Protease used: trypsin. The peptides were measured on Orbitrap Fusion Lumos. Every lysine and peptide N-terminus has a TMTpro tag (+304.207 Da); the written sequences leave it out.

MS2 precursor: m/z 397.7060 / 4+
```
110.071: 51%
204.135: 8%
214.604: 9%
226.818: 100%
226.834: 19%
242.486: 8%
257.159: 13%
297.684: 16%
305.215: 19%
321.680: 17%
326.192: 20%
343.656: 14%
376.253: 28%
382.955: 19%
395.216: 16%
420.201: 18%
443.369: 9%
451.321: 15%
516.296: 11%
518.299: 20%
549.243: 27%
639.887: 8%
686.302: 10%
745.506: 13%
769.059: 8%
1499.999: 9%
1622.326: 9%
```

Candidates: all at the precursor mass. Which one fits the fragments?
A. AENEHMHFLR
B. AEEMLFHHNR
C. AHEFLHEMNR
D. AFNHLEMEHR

Final answer: C, AHEFLHEMNR. Totals of matched b and y ions: 1 for A, 1 for B, 8 for C and 1 for D.

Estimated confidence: very high
Peak labels: {"110.07": "imm. H", "376.25": "b1", "549.24": "y4", "305.22": "intact tag", "420.20": "y3", "321.68": "b3(2+)", "395.22": "b4(2+)", "343.66": "y5(2+)", "257.16": "b2(2+)", "686.30": "y5"}